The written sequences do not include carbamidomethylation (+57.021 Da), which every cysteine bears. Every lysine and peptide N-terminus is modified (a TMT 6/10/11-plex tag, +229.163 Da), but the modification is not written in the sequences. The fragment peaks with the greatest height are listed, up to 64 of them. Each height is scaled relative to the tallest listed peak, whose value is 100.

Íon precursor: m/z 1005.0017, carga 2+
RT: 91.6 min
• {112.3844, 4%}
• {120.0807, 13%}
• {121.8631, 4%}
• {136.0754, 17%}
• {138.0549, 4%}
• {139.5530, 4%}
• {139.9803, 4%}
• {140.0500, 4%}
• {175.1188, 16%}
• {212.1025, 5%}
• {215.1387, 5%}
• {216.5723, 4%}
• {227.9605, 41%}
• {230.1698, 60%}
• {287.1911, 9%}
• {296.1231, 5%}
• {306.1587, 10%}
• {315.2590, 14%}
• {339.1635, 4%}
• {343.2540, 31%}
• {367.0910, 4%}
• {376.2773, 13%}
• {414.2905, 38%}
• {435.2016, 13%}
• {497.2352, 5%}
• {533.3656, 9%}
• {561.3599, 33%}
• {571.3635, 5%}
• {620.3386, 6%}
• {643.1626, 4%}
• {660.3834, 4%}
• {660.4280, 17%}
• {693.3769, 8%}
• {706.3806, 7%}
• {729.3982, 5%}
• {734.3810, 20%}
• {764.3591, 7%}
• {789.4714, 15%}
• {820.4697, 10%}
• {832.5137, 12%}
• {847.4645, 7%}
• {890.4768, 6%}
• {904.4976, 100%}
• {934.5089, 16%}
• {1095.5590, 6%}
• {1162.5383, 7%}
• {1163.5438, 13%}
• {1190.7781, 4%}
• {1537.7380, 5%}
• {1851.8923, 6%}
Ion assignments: 175.1188 y1 +R, 306.1587 y2 +M, 435.2016 y3 +E, 764.3591 y6 +ITD, 1162.5383 y10, 287.1911 b1 +G, 620.3386 b3 +WF, 734.3810 b4 +N, 847.4645 b5 +L, 120.0807 imm(F), 230.1698 whole tag
Top hit: GWFNLPATEITDEMR - confident, 99%
Mods: only the fixed ones; Formula: C87[13C]4H138N21[15N]O27S; Calculated mass: 2007.9927 Da; Precursor error: -1.9 ppm; Share of listed intensity explained: 25%; Bond coverage: 8 of 14; Species: Drosophila melanogaster; Measured neutral mass: 2007.989 Da

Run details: Sample: Drosophila melanogaster. Sample conditions: material: embryos; time: 18-24 h after egg laying; extract: anti-HA immunoprecipitation; mixed conditions: BRWD3-HA IP and Oregon-R control IP, 3 replicates each. The enzyme used for digestion was trypsin. The measurements used Orbitrap Fusion as the mass spectrometer and HCD for fragmentation.